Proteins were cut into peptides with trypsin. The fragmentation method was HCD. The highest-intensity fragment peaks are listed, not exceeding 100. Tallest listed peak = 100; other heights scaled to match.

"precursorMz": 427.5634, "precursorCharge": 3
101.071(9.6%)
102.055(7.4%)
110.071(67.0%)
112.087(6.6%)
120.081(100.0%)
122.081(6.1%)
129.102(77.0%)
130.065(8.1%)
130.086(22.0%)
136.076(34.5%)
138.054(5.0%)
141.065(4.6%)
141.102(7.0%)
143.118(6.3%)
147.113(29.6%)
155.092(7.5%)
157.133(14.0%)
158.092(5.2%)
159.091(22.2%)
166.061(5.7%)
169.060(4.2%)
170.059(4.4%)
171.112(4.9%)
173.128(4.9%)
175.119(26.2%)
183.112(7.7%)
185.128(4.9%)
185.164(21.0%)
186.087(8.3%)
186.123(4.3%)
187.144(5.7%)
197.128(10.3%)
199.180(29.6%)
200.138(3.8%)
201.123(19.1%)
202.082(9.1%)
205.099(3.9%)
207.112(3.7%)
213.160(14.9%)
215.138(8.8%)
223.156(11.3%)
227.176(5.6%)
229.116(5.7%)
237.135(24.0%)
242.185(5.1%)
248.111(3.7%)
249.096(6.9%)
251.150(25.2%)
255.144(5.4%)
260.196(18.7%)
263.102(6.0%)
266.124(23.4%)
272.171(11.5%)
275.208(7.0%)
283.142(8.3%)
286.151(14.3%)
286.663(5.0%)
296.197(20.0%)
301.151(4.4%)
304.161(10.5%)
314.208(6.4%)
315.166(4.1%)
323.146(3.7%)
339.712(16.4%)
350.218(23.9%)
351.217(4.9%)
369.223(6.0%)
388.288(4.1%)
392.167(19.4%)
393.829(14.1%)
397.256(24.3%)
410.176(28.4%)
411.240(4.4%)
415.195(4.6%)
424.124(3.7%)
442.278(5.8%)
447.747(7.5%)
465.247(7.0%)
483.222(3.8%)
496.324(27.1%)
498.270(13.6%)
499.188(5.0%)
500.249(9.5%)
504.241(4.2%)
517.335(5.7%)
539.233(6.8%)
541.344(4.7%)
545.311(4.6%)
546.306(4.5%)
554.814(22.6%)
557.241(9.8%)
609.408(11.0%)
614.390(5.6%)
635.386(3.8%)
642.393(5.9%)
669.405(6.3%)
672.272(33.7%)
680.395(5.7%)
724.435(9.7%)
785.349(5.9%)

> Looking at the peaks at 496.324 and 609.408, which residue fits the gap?
Difference 113.084, in line with leucine or isoleucine (L/I) (residue mass 113.084).

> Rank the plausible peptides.
* HQGSFDIVHLK, 99%

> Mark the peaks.
y1 = 147.113, y2 = 260.196, y3 = 397.256, y4 = 496.324, y5 = 609.408, y6 = 724.435, b2 = 266.124, b3 = 323.146, b4 = 410.176, b5 = 557.241, b6 = 672.272, b7 = 785.349, y1-18 = 129.102, y1-17 = 130.086, y2-18 = 242.185, b2-18 = 248.111, b2-17 = 249.096, b4-18 = 392.167, b5-18 = 539.233, IVH internal = 350.218, DIVH internal = 465.247, imm. Q = 101.071, imm. H = 110.071, imm. F = 120.081
Likely also present: GKDLWYEIKK (3+), giving b2 = 186.123, y2 = 275.208, b3 = 301.151, y3 = 388.288, y4 = 517.335, y5 = 680.395